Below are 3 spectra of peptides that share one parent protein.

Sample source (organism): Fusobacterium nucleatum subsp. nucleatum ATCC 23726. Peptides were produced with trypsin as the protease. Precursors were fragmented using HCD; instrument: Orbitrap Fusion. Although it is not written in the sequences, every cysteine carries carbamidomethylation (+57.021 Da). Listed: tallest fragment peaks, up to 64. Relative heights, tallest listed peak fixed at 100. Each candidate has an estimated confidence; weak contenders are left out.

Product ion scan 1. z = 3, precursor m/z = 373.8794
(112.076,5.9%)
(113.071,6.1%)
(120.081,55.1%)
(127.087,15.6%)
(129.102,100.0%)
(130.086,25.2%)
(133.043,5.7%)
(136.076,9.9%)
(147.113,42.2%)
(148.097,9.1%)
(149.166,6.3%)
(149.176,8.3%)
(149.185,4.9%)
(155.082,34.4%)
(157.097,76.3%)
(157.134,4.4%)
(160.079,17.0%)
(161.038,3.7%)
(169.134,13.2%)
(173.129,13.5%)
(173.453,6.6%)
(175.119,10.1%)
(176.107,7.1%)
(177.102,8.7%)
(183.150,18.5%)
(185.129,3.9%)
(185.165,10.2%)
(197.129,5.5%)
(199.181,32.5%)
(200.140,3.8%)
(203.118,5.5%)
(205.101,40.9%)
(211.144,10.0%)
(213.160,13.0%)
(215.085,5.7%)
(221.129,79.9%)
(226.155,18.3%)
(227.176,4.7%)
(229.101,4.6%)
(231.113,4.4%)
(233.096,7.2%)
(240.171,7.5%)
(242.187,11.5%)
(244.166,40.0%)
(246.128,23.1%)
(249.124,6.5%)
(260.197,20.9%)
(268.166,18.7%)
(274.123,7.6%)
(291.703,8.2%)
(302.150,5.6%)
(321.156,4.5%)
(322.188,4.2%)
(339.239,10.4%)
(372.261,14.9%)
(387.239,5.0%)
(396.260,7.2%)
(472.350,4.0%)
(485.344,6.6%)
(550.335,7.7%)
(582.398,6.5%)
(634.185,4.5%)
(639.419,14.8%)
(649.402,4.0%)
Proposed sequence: TMTFGPLKPK, 0.99
Fragment assignments: {"120.081": "imm(F)", "129.102": "y1-H2O", "130.086": "y1-NH3", "147.113": "y1", "205.101": "a2", "215.085": "b2-H2O", "226.155": "y2-H2O", "233.096": "b2", "244.166": "y2", "268.166": "GPL internal", "291.703": "y5++", "302.150": "FGP internal", "339.239": "PLK internal", "372.261": "y3", "396.260": "GPLK internal", "485.344": "y4", "582.398": "y5", "639.419": "y6"}

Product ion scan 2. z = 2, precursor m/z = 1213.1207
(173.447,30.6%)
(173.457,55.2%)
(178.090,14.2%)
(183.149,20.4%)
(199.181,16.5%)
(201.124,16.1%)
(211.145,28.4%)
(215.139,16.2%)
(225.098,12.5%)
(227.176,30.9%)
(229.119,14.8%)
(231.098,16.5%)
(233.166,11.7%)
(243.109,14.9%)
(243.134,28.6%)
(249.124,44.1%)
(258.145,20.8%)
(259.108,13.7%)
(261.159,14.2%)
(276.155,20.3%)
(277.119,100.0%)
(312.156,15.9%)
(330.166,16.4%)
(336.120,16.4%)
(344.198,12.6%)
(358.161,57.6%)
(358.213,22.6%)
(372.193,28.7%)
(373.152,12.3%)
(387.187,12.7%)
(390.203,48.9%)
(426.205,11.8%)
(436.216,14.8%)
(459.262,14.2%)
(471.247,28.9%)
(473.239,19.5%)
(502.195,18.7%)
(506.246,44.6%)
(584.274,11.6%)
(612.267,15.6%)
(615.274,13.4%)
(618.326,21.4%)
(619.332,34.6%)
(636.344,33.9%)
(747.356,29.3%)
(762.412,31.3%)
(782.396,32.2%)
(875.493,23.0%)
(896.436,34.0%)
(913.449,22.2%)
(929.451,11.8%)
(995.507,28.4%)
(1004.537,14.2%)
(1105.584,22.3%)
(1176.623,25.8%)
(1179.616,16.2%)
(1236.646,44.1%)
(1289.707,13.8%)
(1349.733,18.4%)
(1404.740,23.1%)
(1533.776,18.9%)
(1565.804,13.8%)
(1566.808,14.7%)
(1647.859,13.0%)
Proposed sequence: EFILEDISEIGAIVNYITEEK, 0.99
Fragment assignments: {"249.124": "a2", "258.145": "y2-H2O", "259.108": "b2-H2O", "276.155": "y2", "277.119": "b2", "312.156": "ISE-H2O internal", "330.166": "ISE internal", "358.161": "LED internal", "372.193": "b3-H2O", "387.187": "y3-H2O", "390.203": "b3", "471.247": "ILED internal", "506.246": "y4", "619.332": "y5", "747.356": "b6", "782.396": "y6", "896.436": "y7", "995.507": "y8", "1179.616": "y10", "1236.646": "y11", "1349.733": "y12", "1565.804": "y14", "1566.808": "y14 13C"}

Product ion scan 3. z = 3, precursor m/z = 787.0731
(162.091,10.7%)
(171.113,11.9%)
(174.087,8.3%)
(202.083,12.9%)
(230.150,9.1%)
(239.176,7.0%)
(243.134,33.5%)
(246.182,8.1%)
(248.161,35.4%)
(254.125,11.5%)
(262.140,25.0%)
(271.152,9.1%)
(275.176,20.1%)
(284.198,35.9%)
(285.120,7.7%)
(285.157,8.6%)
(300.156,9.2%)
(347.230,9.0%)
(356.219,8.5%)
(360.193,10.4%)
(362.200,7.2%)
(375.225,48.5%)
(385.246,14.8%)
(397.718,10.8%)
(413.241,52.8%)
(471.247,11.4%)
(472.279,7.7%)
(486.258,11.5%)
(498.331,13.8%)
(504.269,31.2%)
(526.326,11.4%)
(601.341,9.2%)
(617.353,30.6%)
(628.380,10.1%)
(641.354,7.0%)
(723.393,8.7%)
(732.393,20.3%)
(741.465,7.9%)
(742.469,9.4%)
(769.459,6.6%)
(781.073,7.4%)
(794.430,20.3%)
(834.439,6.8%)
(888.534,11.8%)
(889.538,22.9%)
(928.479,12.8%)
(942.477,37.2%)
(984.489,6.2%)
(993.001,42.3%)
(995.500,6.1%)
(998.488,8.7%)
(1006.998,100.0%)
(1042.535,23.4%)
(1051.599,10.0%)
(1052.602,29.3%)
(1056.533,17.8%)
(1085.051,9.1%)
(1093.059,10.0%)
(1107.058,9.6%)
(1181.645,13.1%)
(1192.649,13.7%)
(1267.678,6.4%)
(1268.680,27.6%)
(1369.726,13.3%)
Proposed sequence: NRVPAGQALAVDRDGFSEEVTK, 0.99
Fragment assignments: {"230.150": "y2-H2O", "248.161": "y2", "254.125": "b2-NH3", "271.152": "b2", "284.198": "LAV internal", "347.230": "y3", "362.200": "b7++", "397.718": "b8++", "723.393": "b7", "732.393": "b14++", "781.073": "parent-H2O+++", "794.430": "b8", "834.439": "b16++", "942.477": "b18++", "995.500": "y19++", "998.488": "b19-NH3++", "1006.998": "b19++", "1056.533": "b20++", "1107.058": "b21++", "1192.649": "b12"}

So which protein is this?
Methylenetetrahydrofolate--tRNA-(uracil-5-)-methyltransferase TrmFO (trmFO, Q8REM9).

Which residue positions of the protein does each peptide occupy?
NRVPAGQALAVDRDGFSEEVTK (86-107), TMTFGPLKPK (239-248), EFILEDISEIGAIVNYITEEK (369-389).

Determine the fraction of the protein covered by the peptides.
The sequence coverage is 53 of 434 residues, equal to 12%.